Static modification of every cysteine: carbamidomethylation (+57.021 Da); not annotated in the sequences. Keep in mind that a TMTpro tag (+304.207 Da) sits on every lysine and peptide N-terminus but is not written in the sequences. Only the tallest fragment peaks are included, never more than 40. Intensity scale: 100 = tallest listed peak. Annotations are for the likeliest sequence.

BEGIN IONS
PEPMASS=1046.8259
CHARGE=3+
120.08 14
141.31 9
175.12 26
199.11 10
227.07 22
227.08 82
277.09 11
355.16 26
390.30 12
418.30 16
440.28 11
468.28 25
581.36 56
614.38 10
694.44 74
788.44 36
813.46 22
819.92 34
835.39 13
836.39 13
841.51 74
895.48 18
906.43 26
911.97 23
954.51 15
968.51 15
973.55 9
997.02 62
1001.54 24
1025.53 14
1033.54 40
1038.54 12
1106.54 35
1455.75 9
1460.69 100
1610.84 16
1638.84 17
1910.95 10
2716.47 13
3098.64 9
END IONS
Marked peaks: 120.08 = Imm-F; 175.12 = y_1; 277.09 = int. M[Oxidation]E; 355.16 = int. PEQ; 440.28 = a_1; 468.28 = b_1; 581.36 = b_2; 694.44 = b_3; 835.39 = y_6; 836.39 = y_6 iso1; 841.51 = b_4; 906.43 = y_7; 973.55 = a_5; 1001.54 = b_5; 1106.54 = y_9; 1460.69 = y_12
Ranked matches:
#1 YLLFCM[Oxidation]ENSAEPEQSLACQCLVR, 90%
Precursor mass error: -1.8 ppm
Bonds covered: 10 of 22
Protein: Beta-lactoglobulin (LGB, P02754)
Taxon: Bos taurus
Neutral mass: 3137.456 Da
Order taken from the database: M6-E11, P12-Q14, S15-L16, C18-V22

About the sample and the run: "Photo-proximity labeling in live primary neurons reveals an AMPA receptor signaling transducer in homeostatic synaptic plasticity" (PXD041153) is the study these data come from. Sample origin: Rattus norvegicus. The sample: material: primary neurons. Digestion was done with trypsin. The peptides were measured on Orbitrap Exploris 480. Fragments with a clear isotope pattern were recalculated as singly charged ions.